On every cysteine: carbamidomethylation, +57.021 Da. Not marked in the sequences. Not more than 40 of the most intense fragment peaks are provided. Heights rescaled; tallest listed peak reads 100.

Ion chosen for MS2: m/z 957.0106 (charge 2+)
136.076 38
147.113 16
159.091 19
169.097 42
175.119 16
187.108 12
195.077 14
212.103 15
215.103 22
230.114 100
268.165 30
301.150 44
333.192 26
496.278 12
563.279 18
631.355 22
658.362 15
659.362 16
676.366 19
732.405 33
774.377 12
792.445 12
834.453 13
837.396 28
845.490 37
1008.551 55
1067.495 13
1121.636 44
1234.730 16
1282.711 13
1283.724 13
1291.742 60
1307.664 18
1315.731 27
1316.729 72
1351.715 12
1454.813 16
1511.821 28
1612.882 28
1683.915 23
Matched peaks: 230.114 -> b2, 1291.742 -> y11, 1008.551 -> y8, 1121.636 -> y9, 301.150 -> b3, 136.076 -> imm(Y), 845.490 -> y7, 732.405 -> y6, 1612.882 -> y14, 1511.821 -> y13, 333.192 -> y2, 1683.915 -> y15, 631.355 -> y5, 159.091 -> imm(W), 1234.730 -> y10, 1454.813 -> y12, 147.113 -> y1, 212.103 -> b2-H2O, 774.377 -> b8-H2O
Call: TQATGYGLLYLTNALWK (confidence 99%)
PTMs: none | Elemental formula: C90H137N21O25 | Calculated monoisotopic mass: 1912.0094 Da | Intensity explained: 59% | Backbone bonds with an ion: 13 of 16 | Neutral mass: 1912.007 Da | Order not shown by the fragments: T1-Q2, N13-L15

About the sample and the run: Enzyme used for proteolysis: trypsin.